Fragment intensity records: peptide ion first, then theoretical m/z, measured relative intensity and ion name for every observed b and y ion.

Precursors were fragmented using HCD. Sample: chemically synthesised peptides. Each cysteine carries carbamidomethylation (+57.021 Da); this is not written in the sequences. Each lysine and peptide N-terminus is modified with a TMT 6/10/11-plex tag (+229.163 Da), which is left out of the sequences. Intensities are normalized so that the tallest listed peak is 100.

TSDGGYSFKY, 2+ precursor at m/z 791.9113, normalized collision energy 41
331.2179=30 <b1>
418.2499=15 <b2>
533.2769=100 <b3>
539.3391=34 <y2>
590.2983=13 <b4>
647.3198=42 <b5>
686.4075=24 <y3>
701.3744=6 <b9(2+)>
773.4395=29 <y4>
810.3831=35 <b6>
897.4152=35 <b7>
936.5028=8 <y5>
993.5243=4 <y6>
1044.4835=14 <b8>
1050.5458=28 <y7>
1165.5728=4 <y8>
1252.6047=8 <y9>

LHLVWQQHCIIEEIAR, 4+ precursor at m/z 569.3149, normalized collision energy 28
175.1190=11 <y1>
240.6602=30 <b2(2+)>
246.1561=9 <y2>
297.2023=83 <b3(2+)>
309.1663=2 <y5(2+)>
343.2543=10 <b1>
346.7365=55 <b4(2+)>
359.2401=13 <y3>
365.7083=4 <y6(2+)>
424.5785=12 <b8(3+)>
439.7761=9 <b5(2+)>
477.9221=78 <b9(3+)>
480.3132=100 <b2>
488.2827=28 <y4>
502.2657=12 <y8(2+)>
503.8054=12 <b6(2+)>
515.6168=39 <b10(3+)>
528.2646=7 <y12(3+)>
553.3115=12 <b11(3+)>
561.2875=3 <y13(3+)>
567.8347=14 <b7(2+)>
570.7952=13 <y9(2+)>
593.3973=38 <b3>
596.3257=9 <b12(3+)>
598.9822=4 <y14(3+)>
617.3253=70 <y5>
634.8244=4 <y10(2+)>
636.3641=14 <b8(2+)>
639.3398=2 <b13(3+)>
692.4656=15 <b4>
698.8537=10 <y11(2+)>
716.3795=15 <b9(2+)>
730.4094=53 <y6>
772.9215=18 <b10(2+)>
791.8934=92 <y12(2+)>
829.4636=6 <b11(2+)>
841.4276=28 <y13(2+)>
843.4935=19 <y7>
878.5450=2 <b5>
893.9849=3 <b12(2+)>
897.9696=5 <y14(2+)>
958.5062=2 <b13(2+)>
1003.5241=11 <y8>
1140.5830=4 <y9>
1268.6416=2 <y10>

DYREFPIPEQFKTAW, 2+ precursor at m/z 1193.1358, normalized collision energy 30
345.1971=5 <b1>
664.3616=2 <b3>
734.4398=3 <y4>
793.4042=3 <b4>
881.5082=3 <y5>
939.5092=1 <y13(2+)>
940.4726=4 <b5>
1005.0485=10 <b12(2+)>
1009.5668=4 <y6>
1021.0409=100 <y14(2+)>
1055.5723=8 <b13(2+)>
1091.0908=14 <b14(2+)>
1150.6094=9 <b7>
1235.6622=13 <y8>
1445.7991=3 <y10>
1592.8674=2 <y11>

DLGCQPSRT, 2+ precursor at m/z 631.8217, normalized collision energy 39
120.0655=23 <y1>
276.1666=3 <y2>
345.1971=100 <b1>
458.2812=23 <b2>
460.2514=20 <y4>
515.3027=35 <b3>
572.2925=38 <b8(2+)>
588.3100=8 <y5>
675.3333=48 <b4>
748.3406=3 <y6>
803.3919=61 <b5>
805.3621=21 <y7>
918.4462=63 <y8>
987.4767=6 <b7>

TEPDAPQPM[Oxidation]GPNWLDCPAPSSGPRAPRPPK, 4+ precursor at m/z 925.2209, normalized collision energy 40
331.2179=11 <b1>
376.2757=11 <y1>
412.2712=1 <y5(2+)>
447.7898=1 <y6(2+)>
460.2605=47 <b2>
473.3285=5 <y2>
548.6563=3 <y14(3+)>
557.3132=2 <b3>
570.3813=20 <y3>
601.9998=13 <y15(3+)>
602.8774=2 <y9(2+)>
646.3934=1 <y10(2+)>
672.3402=100 <b4>
738.4359=8 <y12(2+)>
743.3773=75 <b5>
773.9544=3 <y13(2+)>
810.4285=4 <y20(3+)>
822.4808=23 <y14(2+)>
829.4357=2 <y21(3+)>
840.4301=9 <b6>
902.4961=67 <y15(2+)>
953.4846=2 <y24(3+)>
960.0096=16 <y16(2+)>
968.4886=41 <b7>
1016.5516=15 <y17(2+)>
1065.5414=2 <b8>
1109.5913=6 <y18(2+)>
1166.6127=3 <y19(2+)>
1212.5768=2 <b9>
1215.1392=6 <y20(2+)>
1243.6499=6 <y21(2+)>

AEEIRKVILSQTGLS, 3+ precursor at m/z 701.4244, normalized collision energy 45
106.0499=17 <y1>
219.1339=24 <y2>
301.2073=52 <b1>
414.7425=6 <b5(2+)>
430.2499=52 <b2>
559.2925=100 <b3>
593.3714=18 <b6(2+)>
642.9056=50 <b7(2+)>
672.3766=17 <b4>
699.4477=57 <b8(2+)>
755.9897=39 <b9(2+)>
772.4903=15 <y12(2+)>
799.5057=35 <b10(2+)>
828.4777=19 <b5>
863.5350=25 <b11(2+)>
942.5696=9 <b13(2+)>
1397.8881=6 <b8>

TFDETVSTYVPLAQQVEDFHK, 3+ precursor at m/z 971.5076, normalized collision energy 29
257.1710=6 <y2(2+)>
330.7052=8 <y3(2+)>
331.2179=7 <b1>
376.2757=86 <y1>
452.7399=35 <y5(2+)>
513.3347=39 <y2>
566.3034=8 <y7(2+)>
593.3132=25 <b3>
630.3327=5 <y8(2+)>
660.4031=38 <y3>
665.8513=17 <y9(2+)>
722.3558=19 <b4>
770.9197=62 <y11(2+)>
775.4300=26 <y4>
820.4539=7 <y12(2+)>
823.4035=34 <b5>
904.4726=57 <y5>
922.4719=48 <b6>
952.5094=7 <y14(2+)>
1003.5410=39 <y6>
1009.5040=23 <b7>
1110.5516=39 <b8>
1131.5996=19 <y7>
1259.6582=22 <y8>
1273.6150=46 <b9>
1330.6953=30 <y9>
1372.6833=100 <b10>
1443.7793=9 <y10>
1540.8322=75 <y11>

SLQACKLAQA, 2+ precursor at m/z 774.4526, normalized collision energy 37
218.1135=4 <y2>
317.2022=55 <b1>
402.2347=1 <y4>
430.2863=37 <b2>
558.3448=49 <b3>
573.8389=73 <b6(2+)>
629.3820=25 <b4>
630.3809=100 <b7(2+)>
665.8995=95 <b8(2+)>
729.9288=62 <b9(2+)>
759.4926=16 <y5>
789.4127=18 <b5>
919.5233=20 <y6>
990.5604=28 <y7>
1118.6189=14 <y8>
1146.6705=4 <b6>
1231.7030=13 <y9>
1259.7546=3 <b7>
1330.7917=2 <b8>

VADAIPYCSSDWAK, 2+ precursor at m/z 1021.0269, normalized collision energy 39
329.2386=24 <b1>
376.2757=29 <y1>
400.2757=12 <b2>
447.3128=19 <y2>
515.3027=100 <b3>
586.3398=81 <b4>
633.3922=32 <y3>
699.4238=32 <b5>
748.4191=4 <y4>
796.4766=1 <b6>
835.4511=3 <y5>
922.4832=5 <y6>
1082.5138=3 <y7>
1245.5771=1 <y8>
1342.6299=12 <y9>

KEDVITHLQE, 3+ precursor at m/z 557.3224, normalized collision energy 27
148.0604=3 <y1>
276.1190=31 <y2>
358.7390=3 <b2(2+)>
389.2031=10 <y3>
416.2525=21 <b3(2+)>
465.7867=6 <b4(2+)>
522.3287=15 <b5(2+)>
526.2620=3 <y4>
572.8525=58 <b6(2+)>
641.3820=100 <b7(2+)>
697.9240=46 <b8(2+)>
839.4622=1 <y7>
1144.6978=4 <b6>

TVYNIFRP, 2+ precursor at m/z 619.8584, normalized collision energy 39
116.0706=26 <y1>
272.1717=11 <y2>
331.2179=41 <b1>
419.2401=9 <y3>
430.2863=46 <b2>
532.3242=7 <y4>
562.3267=58 <b7(2+)>
593.3496=36 <b3>
646.3671=9 <y5>
707.3926=100 <b4>
809.4304=19 <y6>
820.4766=51 <b5>
908.4988=21 <y7>
967.5450=15 <b6>